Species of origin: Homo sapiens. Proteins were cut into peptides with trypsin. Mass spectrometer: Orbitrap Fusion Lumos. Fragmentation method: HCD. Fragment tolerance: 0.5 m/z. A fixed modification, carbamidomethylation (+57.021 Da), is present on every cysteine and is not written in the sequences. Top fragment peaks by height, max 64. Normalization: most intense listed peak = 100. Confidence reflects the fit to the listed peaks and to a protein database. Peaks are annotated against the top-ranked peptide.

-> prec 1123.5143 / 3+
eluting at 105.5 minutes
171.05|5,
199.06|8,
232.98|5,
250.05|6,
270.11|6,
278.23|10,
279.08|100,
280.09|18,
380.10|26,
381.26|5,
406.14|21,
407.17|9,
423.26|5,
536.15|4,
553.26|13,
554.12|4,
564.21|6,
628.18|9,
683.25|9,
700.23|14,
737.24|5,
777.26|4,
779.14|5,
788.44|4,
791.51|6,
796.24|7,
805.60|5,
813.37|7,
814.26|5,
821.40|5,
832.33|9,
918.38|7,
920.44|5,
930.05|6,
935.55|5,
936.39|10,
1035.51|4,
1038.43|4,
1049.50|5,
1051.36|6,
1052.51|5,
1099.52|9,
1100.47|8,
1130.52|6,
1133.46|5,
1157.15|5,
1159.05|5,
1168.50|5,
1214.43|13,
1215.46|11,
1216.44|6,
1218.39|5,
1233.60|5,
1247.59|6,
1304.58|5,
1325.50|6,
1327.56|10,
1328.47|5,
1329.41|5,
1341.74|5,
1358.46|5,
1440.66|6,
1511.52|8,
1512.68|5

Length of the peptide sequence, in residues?
Residues: 29.

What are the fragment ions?
- y2, 279.08
- y3, 380.10
- y8, 936.39
- y9, 1099.52
- y10, 1214.43
- y11, 1327.56
- y12, 1440.66
- y13, 1511.52
- b2, 278.23
- b3, 406.14
- b4, 553.26
- b5, 700.23
- b6, 813.37
- b11, 1358.46
- y8-H2O, 918.38
- b5-NH3, 683.25
- b6-NH3, 796.24
- b16-H2O²⁺, 920.44
- a2, 250.05
- y3+i, 381.26
- b4+i, 554.12
- y10+i, 1215.46
- y11+i, 1328.47
- y13+i, 1512.68

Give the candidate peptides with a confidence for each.
1) NYQFFIGENMNPDGMVALLDYREDGVTPY - 99%

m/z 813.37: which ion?
m/z 813.37 is assigned as b6, that is, the first 6 residues (NYQFFI), charge 1+.

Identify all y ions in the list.
y2, y3, y8, y9, y10, y11, y12 and y13.